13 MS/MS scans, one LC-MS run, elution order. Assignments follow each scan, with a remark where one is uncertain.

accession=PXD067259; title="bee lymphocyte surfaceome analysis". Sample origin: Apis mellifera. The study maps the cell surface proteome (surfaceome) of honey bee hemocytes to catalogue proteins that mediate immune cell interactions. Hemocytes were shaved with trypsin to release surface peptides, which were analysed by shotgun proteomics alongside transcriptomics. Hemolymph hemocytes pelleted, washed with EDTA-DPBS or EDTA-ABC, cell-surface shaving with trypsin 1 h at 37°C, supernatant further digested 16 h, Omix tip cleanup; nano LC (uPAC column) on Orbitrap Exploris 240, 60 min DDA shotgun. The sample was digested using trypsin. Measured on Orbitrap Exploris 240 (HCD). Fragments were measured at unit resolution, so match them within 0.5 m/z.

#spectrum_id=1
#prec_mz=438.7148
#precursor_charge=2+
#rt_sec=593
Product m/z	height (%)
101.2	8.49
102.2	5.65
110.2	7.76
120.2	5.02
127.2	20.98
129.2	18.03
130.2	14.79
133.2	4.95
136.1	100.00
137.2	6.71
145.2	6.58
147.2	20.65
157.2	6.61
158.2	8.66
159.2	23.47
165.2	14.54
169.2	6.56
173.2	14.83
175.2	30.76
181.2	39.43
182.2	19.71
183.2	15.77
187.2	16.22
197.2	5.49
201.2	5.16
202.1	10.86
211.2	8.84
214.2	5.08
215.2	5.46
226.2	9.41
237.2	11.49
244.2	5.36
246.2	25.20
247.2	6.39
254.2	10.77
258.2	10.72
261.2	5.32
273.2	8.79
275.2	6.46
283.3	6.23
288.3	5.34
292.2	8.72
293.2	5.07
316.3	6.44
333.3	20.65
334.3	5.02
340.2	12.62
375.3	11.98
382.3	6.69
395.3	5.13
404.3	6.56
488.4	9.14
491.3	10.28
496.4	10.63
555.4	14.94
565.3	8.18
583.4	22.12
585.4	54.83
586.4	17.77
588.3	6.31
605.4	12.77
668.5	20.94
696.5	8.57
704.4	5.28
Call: no reliable match

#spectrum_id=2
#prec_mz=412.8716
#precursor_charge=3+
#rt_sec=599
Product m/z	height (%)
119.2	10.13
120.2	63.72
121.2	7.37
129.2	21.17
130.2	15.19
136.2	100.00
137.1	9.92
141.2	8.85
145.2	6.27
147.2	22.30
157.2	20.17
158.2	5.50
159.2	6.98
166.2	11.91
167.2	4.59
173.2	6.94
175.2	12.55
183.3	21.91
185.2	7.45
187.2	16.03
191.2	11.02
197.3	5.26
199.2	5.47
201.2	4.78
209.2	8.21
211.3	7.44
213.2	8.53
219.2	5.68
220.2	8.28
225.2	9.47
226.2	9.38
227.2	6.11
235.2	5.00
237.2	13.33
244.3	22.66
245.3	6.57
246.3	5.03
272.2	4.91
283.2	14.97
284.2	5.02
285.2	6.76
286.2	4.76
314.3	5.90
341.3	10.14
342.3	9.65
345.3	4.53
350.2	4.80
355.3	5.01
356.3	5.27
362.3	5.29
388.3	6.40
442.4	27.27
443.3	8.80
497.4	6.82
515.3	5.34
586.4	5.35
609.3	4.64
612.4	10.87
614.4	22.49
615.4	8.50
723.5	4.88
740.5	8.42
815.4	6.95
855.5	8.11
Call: YFADQDRPPK
Confidence in the match: 90%
Modified residues: none; Precursor error: -0.4 ppm; Cleavages seen: 5 of 9; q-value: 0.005; Taxon: Apis mellifera; Residues the ladder does not order: Y1-A3, D4-Q5, D6-R7
Ion assignments: 136.2 (immonium Y), 120.2 (immonium F), 244.3 (y2), 147.2 (y1), 129.2 (y1-18), 283.2 (a2), 612.4 (y5), 341.3 (y3), 740.5 (y6 or b6), 855.5 (y7)

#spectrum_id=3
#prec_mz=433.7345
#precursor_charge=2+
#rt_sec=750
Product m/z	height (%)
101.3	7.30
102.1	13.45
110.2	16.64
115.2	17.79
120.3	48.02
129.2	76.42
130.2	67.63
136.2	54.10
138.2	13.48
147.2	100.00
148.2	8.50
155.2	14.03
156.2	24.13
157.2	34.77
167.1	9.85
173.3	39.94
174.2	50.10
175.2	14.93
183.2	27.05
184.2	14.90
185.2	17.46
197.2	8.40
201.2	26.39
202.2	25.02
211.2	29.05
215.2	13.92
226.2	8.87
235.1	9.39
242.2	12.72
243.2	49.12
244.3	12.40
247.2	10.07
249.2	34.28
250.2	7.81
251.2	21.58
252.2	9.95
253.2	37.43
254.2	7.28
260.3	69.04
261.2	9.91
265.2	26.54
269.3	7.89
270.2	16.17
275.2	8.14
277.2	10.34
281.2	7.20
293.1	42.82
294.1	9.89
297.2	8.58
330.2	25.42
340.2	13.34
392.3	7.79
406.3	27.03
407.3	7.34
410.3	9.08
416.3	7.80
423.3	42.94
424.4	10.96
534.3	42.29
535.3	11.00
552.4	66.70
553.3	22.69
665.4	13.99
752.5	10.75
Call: NSIEYIK
Confidence in the match: 98%
Modified residues: none; Precursor error: -0.1 ppm; Cleavages seen: 6 of 6; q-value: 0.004; Taxon: Apis mellifera; Residues the ladder does not order: none
Ion assignments: 147.2 (y1), 129.2 (y1-18), 260.3 (y2), 552.4 (y4), 136.2 (immonium Y), 174.2 (a2), 423.3 (y3), 406.3 (y3-17), 553.3 (y4 M+1), 185.2 (b2-17), 665.4 (y5), 242.2 (y2-18), 424.4 (y3 M+1), 752.5 (y6), 297.2 (b3-18), 416.3 (a4), 407.3 (y3-17 M+1)

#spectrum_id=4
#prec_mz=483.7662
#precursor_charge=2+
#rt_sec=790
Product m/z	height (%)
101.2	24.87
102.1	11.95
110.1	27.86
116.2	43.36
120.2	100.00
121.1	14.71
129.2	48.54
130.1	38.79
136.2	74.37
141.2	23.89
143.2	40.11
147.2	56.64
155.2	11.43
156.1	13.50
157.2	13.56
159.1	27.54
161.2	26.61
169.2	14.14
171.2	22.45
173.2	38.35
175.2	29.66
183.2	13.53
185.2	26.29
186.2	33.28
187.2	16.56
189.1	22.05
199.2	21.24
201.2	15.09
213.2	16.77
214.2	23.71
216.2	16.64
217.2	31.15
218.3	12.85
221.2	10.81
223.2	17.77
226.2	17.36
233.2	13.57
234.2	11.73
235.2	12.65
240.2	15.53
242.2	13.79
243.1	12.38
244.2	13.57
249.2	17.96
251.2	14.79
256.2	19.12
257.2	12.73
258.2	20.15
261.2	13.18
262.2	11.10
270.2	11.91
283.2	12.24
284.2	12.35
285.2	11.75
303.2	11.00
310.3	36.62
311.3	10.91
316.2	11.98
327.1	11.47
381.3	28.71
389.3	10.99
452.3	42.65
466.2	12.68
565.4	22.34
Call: STNVIAAYK
Confidence in the match: 95%
Modified residues: none; Precursor error: -0.4 ppm; Cleavages seen: 7 of 8; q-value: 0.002; Taxon: Apis mellifera; Residues the ladder does not order: S1-T2
Ion assignments: 136.2 (immonium Y), 147.2 (y1), 129.2 (y1-18), 452.3 (y4), 310.3 (y2), 381.3 (y3), 161.2 (a2), 171.2 (b2-18), 565.4 (y5), 189.1 (b2), 303.2 (b3)

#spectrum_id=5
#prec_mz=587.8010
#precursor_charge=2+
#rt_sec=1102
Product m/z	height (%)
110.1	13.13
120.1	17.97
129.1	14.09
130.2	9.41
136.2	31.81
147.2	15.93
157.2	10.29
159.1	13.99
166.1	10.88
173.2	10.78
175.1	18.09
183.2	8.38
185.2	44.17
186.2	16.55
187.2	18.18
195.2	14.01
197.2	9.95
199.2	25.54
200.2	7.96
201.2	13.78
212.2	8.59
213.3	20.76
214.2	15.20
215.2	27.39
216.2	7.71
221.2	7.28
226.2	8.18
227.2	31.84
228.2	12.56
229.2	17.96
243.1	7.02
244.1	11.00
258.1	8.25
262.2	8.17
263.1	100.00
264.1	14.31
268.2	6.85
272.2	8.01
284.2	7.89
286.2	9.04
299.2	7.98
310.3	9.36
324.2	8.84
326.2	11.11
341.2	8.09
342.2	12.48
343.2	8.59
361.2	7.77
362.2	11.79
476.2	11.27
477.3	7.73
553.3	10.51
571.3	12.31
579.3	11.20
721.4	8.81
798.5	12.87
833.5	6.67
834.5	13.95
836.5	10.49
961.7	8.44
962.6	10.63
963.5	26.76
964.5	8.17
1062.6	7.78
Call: IVELEDSVDR
Confidence in the match: 60%
Ion assignments: 185.2 (a2), 213.3 (b2), 175.1 (y1), 195.2 (b2-18), 342.2 (b3), 476.2 (y4), 962.6 (y8), 157.2 (y1-18), 324.2 (b3-18), 272.2 (y2-18), 833.5 (y7)

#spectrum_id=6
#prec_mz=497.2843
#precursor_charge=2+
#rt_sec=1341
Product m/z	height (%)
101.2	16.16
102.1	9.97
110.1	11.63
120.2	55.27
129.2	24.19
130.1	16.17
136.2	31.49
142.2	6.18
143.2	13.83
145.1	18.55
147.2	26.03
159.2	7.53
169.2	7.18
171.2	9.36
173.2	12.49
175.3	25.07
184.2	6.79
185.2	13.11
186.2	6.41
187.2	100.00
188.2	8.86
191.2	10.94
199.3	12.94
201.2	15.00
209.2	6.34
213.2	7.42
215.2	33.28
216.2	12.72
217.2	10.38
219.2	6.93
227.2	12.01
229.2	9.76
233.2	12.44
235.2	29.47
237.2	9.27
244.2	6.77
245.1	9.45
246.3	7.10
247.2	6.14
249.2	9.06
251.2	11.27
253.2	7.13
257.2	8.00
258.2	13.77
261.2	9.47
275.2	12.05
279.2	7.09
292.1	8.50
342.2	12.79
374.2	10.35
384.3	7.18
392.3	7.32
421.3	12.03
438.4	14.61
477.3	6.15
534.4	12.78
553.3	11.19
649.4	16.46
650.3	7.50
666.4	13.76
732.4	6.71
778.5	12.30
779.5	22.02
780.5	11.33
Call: TLILDYQK
Confidence in the match: 95%
Modified residues: none; Precursor error: -0.2 ppm; Cleavages seen: 6 of 7; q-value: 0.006; Residues the ladder does not order: T1-L2
Ion assignments: 187.2 (a2), 215.2 (b2), 136.2 (immonium Y), 147.2 (y1), 779.5 (y6), 649.4 (y5-17), 438.4 (y3), 258.2 (y2-17), 666.4 (y5), 275.2 (y2), 780.5 (y6 M+1), 553.3 (y4), 257.2 (y2-18), 650.3 (y5-17 M+1)

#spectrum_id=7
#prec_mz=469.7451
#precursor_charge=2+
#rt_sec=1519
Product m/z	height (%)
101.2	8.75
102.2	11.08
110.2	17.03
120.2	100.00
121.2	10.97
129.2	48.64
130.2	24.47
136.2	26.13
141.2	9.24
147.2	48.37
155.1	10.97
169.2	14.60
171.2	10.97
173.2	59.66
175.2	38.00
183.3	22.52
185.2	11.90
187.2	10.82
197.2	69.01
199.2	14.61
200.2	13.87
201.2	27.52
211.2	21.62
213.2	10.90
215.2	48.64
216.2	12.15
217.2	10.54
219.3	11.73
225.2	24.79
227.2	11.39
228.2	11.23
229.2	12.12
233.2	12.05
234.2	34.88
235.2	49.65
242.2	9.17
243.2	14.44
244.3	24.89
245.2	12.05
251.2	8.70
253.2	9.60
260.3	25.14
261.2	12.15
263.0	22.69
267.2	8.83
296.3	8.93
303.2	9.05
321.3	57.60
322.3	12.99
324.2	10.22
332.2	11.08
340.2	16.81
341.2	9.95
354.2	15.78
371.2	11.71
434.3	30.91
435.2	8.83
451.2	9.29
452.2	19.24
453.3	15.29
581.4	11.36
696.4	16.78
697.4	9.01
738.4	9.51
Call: ELDFLSSK
Confidence in the match: 95%
Modified residues: none; Precursor error: -0.0 ppm; Cleavages seen: 6 of 7; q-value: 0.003; Taxon: Apis mellifera; Residues the ladder does not order: E1-L2
Ion assignments: 120.2 (immonium F), 321.3 (y3), 129.2 (y1-18), 215.2 (a2), 147.2 (y1), 234.2 (y2), 434.3 (y4), 225.2 (b2-18), 340.2 (b3-18), 696.4 (y6), 243.2 (b2), 581.4 (y5), 303.2 (y3-18), 697.4 (y6 M+1), 435.2 (y4 M+1)

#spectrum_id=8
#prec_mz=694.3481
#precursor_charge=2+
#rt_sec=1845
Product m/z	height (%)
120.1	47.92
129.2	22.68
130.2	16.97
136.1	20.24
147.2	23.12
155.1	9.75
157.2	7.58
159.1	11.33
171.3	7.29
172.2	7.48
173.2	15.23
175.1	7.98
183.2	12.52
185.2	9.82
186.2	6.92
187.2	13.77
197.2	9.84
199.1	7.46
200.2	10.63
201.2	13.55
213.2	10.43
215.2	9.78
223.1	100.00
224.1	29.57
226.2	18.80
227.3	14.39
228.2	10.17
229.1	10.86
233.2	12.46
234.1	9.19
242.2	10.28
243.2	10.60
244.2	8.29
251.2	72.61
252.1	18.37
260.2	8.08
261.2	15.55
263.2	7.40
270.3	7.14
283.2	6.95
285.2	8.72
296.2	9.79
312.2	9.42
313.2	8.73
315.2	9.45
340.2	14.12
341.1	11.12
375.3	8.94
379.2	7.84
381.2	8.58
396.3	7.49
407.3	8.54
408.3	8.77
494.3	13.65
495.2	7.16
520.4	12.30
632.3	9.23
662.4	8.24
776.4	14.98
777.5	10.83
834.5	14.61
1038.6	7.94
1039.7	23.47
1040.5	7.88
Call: no reliable match

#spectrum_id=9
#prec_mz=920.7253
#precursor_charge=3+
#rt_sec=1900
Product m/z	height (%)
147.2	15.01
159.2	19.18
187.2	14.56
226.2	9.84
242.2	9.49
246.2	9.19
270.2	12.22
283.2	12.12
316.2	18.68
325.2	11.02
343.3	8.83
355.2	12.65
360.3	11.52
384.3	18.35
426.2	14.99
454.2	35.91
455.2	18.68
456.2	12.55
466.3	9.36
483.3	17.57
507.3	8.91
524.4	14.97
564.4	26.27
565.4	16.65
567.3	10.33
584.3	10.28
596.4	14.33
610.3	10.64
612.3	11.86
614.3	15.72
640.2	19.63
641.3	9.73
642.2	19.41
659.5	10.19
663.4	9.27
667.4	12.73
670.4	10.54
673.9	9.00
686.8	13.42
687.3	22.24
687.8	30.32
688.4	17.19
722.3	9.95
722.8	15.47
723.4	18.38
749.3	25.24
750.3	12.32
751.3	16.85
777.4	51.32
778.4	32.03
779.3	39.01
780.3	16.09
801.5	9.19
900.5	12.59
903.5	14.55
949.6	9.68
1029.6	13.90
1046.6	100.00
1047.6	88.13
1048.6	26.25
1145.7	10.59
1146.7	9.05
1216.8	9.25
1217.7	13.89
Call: not identified

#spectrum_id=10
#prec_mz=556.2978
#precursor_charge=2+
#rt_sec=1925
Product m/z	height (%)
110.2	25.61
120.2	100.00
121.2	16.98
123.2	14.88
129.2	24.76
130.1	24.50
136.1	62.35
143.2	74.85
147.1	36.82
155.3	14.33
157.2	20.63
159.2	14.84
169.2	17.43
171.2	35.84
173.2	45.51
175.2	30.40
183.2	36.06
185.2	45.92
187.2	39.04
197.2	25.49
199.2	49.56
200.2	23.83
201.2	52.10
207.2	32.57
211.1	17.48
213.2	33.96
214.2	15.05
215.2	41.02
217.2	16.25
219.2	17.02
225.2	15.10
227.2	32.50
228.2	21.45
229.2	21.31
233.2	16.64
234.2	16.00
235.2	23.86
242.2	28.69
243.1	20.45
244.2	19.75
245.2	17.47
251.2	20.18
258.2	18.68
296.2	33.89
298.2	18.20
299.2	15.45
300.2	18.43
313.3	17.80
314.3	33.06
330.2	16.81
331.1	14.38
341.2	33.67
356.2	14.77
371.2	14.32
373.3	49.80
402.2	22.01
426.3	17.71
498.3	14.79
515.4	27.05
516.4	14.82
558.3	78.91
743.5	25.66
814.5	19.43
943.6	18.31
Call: not identified

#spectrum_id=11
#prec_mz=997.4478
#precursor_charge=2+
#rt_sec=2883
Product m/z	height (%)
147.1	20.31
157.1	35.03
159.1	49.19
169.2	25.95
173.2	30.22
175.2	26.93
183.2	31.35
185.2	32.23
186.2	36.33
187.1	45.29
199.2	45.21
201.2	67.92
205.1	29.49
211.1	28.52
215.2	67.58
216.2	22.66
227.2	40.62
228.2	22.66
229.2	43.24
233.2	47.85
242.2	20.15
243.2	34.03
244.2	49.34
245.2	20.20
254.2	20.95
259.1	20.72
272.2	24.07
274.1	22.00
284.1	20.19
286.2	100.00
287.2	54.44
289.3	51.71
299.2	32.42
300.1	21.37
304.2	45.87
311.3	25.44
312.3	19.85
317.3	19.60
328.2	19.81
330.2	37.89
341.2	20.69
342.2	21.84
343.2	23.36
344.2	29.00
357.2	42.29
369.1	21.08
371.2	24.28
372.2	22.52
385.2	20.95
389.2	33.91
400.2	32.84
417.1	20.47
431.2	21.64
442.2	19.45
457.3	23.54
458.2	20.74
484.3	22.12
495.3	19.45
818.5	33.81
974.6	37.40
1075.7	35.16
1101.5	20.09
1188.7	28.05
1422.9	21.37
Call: none found

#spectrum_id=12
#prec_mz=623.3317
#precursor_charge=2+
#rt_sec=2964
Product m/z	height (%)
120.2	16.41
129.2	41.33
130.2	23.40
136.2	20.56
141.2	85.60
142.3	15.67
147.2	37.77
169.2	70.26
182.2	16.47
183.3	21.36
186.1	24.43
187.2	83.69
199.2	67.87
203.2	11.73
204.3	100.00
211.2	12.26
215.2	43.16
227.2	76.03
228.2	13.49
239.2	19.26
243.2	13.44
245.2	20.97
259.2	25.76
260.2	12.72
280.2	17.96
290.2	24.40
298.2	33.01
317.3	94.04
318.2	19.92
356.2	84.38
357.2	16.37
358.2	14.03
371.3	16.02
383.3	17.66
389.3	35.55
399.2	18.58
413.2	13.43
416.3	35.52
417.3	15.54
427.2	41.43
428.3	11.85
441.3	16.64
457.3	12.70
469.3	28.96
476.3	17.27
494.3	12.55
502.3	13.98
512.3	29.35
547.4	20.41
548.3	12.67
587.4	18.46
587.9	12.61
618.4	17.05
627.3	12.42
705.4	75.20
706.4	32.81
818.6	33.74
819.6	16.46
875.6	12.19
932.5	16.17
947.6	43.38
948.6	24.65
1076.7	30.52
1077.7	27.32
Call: DVVDEIVSELK
Confidence in the match: 90%
Modified residues: none; Precursor error: -0.9 ppm; Cleavages seen: 5 of 10; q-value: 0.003; Taxon: Apis mellifera; Residues the ladder does not order: D1-V2, D4-V7, E9-L10
Ion assignments: 187.2 (a2), 215.2 (b2), 129.2 (y1-18), 147.2 (y1), 389.3 (y3), 476.3 (y4), 932.5 (y8), 371.3 (y3-18), 243.2 (y2-17)

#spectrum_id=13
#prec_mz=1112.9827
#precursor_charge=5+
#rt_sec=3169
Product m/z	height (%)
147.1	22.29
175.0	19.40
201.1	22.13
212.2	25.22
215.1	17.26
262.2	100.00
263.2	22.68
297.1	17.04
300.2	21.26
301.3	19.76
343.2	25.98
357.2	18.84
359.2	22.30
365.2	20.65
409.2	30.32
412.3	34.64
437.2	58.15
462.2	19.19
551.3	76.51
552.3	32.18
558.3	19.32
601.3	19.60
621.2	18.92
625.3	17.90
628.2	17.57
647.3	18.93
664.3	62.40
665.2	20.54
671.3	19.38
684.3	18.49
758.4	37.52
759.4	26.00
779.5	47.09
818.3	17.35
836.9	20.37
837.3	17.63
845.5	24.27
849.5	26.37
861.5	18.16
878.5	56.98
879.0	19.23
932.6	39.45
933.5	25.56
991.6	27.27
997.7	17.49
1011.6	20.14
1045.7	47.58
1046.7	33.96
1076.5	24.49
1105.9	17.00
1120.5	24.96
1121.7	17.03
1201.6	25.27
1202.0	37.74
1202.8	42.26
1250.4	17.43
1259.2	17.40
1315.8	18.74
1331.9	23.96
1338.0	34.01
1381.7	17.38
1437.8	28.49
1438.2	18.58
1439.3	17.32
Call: unassigned